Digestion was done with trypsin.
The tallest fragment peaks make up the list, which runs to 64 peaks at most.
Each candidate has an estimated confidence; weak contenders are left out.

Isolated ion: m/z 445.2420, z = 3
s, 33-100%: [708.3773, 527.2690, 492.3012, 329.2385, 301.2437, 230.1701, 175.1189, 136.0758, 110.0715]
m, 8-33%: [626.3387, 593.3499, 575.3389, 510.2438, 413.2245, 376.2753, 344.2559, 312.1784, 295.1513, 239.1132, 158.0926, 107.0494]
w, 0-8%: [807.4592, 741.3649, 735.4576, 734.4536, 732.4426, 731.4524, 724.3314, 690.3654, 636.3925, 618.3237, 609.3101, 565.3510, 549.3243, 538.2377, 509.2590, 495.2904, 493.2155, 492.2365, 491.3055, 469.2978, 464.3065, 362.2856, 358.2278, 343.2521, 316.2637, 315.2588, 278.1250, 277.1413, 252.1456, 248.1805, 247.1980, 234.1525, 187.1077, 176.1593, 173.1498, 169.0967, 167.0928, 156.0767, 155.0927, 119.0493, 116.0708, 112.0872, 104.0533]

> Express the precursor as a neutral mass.
From (m/z − 1.00728) × 3 we get 1332.704 Da.

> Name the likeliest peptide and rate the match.
[TMT6plex]-VYTDVNTHR - confident, 99%

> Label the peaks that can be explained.
imm(H)	110.0715
imm(R-NH3)	112.0872
imm(Y)	136.0758
y1-NH3+	158.0926
y1+	175.1189
cleaved tag	230.1701
internal TH	239.1132
y2-NH3+	295.1513
a1+	301.2437
y2+	312.1784
b1+	329.2385
y3+	413.2245
a2+	464.3065
b2+	492.3012
y4-H2O+	509.2590
y4-NH3+	510.2438
y4+	527.2690
a3+	565.3510
b3-H2O+	575.3389
b3+	593.3499
y5-NH3+	609.3101
y5+	626.3387
b4-H2O+	690.3654
b4+	708.3773
y6-NH3+	724.3314
y6+	741.3649

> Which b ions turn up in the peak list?
b1, b2, b3 and b4.

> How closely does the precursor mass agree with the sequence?
Calculation gives m/z 445.2402, hence an error of +3.9 ppm.

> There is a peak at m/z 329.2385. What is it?
The ion b1+ gives the peak at m/z 329.2385; it corresponds to the first residue (V), charge 1+.

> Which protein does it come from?
Casein kinase II subunit alpha (CSNK2A1, P68400), residues 11 to 19; the same sequence is also encoded elsewhere (other genes: 1).